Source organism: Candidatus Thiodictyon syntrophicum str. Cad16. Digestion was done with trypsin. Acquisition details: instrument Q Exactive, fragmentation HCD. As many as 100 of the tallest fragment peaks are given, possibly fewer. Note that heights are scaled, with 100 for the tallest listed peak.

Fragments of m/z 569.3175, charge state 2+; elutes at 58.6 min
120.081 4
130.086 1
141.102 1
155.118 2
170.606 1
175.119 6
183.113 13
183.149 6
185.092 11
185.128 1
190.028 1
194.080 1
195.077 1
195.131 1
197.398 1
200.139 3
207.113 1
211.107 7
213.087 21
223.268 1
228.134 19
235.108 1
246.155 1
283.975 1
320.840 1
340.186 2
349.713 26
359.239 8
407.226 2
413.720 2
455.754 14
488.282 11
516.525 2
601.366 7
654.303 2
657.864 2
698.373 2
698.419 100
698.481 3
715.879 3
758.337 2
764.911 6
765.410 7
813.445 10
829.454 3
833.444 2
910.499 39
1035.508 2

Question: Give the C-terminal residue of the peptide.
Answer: R, that is, arginine.

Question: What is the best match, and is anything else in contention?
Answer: LNPDPLEIAR
Conf.: firm

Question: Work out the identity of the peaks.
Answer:
m/z 175.119: y1
m/z 185.092: int. PD-CO
m/z 185.128: int. IA
m/z 200.139: a2
m/z 211.107: b2-NH3
m/z 213.087: int. PD
m/z 228.134: b2
m/z 246.155: y2
m/z 340.186: int. PLE
m/z 349.713: y6 2+
m/z 359.239: y3
m/z 407.226: y7 2+
m/z 455.754: y8 2+
m/z 488.282: y4
m/z 601.366: y5
m/z 698.419: y6
m/z 813.445: y7
m/z 910.499: y8